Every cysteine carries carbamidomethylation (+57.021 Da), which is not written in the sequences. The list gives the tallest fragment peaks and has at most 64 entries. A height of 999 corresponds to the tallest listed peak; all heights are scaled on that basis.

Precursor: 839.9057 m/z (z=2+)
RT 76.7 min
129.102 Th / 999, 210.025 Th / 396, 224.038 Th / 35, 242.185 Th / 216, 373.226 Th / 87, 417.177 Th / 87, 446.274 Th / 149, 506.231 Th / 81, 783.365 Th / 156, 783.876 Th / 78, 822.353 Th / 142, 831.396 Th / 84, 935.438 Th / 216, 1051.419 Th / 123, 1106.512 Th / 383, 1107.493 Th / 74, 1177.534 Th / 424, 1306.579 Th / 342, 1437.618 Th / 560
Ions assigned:
mz,ion
242.185,b2+
373.226,b3+
446.274,y4+
783.365,y15++
831.396,precursor-NH3++
935.438,y9+
1106.512,y11+
1177.534,y12+
1306.579,y13+
1437.618,y14+
Top hit: LKMEAGNGSTEDLTGR (90%)
Monoisotopic mass: 1677.7992 Da
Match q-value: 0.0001
Protein match: Transcription termination factor Rho (rho, Q88CG7)
Measured neutral mass: 1677.797 Da
Stretches of unproven order: G6-N7, G8-D12, L13-R16

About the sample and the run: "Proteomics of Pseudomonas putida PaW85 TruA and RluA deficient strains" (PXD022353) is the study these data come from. Sample species: Pseudomonas putida KT2440. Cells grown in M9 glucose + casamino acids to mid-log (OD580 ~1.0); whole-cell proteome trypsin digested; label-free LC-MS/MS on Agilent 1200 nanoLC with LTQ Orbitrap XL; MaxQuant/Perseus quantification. Digest: trypsin. Instrument of acquisition: LTQ Orbitrap XL.